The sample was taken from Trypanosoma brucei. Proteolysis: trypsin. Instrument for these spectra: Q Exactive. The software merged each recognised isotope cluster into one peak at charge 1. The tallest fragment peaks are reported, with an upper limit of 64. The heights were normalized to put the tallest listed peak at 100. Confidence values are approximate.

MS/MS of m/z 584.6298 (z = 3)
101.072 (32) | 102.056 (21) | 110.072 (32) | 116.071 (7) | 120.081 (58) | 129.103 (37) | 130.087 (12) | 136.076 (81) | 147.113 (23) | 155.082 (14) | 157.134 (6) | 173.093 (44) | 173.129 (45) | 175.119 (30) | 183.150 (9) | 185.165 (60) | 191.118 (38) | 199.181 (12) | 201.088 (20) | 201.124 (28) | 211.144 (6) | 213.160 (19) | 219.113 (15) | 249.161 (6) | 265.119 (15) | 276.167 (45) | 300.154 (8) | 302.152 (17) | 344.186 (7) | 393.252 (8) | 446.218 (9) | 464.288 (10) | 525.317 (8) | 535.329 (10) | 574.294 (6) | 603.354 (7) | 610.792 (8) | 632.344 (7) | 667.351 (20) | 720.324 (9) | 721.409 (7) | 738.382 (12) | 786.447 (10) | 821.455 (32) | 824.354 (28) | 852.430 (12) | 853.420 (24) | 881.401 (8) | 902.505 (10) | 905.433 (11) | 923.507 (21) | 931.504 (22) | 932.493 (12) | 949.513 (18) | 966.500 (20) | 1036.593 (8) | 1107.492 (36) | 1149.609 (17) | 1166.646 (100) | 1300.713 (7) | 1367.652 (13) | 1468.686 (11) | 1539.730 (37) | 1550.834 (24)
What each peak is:
mz,ion
175.12,y1 +R
276.17,y2 +T
905.43,y8
1107.49,y10 +SD
610.79,y11++ +L
1367.65,y12 +F
1468.69,y13 +T
1539.73,y14 +A
213.16,b2 +VI
185.17,a2
102.06,immonium E
120.08,immonium F
Ranking:
#1 VIATFLSDGKAEEDTR, 99%
Mods: none; Calculated monoisotopic mass: 1750.8737 Da; Mass error: -3.5 ppm; Explained intensity: 26%; Bonds covered: 8 of 15; Protein match: Pre-mRNA-processing factor 19 (30J2.70, Q585U7); Species: Trypanosoma brucei; Observed mass: 1750.868 Da